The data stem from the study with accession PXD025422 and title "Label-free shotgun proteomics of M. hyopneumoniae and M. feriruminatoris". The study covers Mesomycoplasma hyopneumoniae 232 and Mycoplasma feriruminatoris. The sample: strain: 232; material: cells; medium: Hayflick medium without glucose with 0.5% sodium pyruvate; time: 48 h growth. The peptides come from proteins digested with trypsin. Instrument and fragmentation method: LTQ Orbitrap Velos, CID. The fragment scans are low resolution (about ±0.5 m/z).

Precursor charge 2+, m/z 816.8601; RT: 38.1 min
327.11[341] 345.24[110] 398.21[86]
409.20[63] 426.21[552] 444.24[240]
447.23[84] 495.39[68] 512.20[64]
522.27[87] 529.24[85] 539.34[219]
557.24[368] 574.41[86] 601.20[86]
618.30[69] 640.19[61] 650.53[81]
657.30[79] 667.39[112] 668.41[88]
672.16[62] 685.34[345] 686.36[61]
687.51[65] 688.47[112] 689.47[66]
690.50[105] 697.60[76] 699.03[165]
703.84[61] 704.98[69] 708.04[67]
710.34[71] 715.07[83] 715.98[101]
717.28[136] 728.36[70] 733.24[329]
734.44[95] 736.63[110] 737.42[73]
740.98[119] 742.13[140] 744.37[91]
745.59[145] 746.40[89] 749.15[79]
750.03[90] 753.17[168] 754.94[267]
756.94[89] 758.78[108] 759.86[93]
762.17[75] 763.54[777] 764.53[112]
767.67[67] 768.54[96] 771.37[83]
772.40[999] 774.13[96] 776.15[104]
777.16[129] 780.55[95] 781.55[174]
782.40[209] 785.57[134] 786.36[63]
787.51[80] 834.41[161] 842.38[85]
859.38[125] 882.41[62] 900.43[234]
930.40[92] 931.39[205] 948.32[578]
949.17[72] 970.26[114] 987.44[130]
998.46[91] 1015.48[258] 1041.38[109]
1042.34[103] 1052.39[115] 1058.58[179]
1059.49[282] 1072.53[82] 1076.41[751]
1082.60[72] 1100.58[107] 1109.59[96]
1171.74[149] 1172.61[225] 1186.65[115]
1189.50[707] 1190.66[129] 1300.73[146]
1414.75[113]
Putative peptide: DQTVIQNTDGNNNEA
Reliability: secure
Modified residues: none; Calculated monoisotopic mass: 1631.7023 Da; Mass error: +2.0 ppm; Bond coverage: 10 of 14; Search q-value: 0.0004; Taxon: Bos taurus; Neutral mass: 1631.706 Da
Annotated peaks: 327.11 is b3-H2O; 345.24 is b3; 426.21 is b4-H2O; 444.24 is b4; 447.23 is y4; 529.24 is a5; 539.34 is b5-H2O; 557.24 is b5; 601.20 is y6-NH3; 618.30 is y6; 657.30 is a6; 667.39 is b6-H2O; 685.34 is b6; 686.36 is b6 13C; 733.24 is y7; 771.37 is a7; 782.40 is b7-NH3; 834.41 is y8; 882.41 is b8-H2O; 900.43 is b8; 948.32 is y9; 949.17 is y9 13C; 987.44 is a9; 998.46 is b9-NH3; 1015.48 is b9; 1072.53 is b10; 1076.41 is y10; 1186.65 is b11; 1189.50 is y11; 1190.66 is y11 13C; 1414.75 is b13